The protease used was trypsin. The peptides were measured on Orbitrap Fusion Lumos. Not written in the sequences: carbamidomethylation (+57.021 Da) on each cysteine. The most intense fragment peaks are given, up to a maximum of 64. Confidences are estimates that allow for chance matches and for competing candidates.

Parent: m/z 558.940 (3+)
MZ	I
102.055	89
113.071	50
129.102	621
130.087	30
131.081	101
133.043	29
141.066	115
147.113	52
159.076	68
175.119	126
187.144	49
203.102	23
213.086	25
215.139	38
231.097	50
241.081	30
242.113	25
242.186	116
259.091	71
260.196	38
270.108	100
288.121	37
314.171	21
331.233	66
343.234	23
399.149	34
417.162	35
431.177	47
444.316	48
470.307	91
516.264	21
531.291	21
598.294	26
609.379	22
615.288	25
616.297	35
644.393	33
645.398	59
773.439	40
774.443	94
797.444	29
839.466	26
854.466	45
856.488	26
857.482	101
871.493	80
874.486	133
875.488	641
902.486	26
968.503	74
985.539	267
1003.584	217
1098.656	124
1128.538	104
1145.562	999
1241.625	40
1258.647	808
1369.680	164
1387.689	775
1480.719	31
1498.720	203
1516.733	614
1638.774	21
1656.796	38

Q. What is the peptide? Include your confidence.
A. GTEEICNGGMRPVVR
Est. probability: 99%

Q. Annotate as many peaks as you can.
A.
mz,ion
175.119,y1+
470.307,y4+
871.493,y8+
985.539,y9+
1145.562,y10+
1258.647,y11+
1387.689,y12+
1516.733,y13+
159.076,b2+
288.121,b3+
417.162,b4+
609.379,y5-NH3+
797.444,y7-NH3+
854.466,y8-NH3+
968.503,y9-NH3+
1128.538,y10-NH3+
1241.625,y11-NH3+
1369.680,y12-H2O+
1498.720,y13-H2O+
141.066,b2-H2O+
270.108,b3-H2O+
399.149,b4-H2O+
131.081,a2+
203.102,int(TE-CO)
213.086,int(TE-H2O)
231.097,int(TE)
241.081,int(EE-H2O)
259.091,int(EE)
102.055,imm(E)
133.043,imm(C(cam))

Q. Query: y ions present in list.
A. y1, y4, y8, y9, y10, y11, y12 and y13.

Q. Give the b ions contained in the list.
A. b2, b3 and b4.

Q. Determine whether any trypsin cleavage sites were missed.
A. There are none.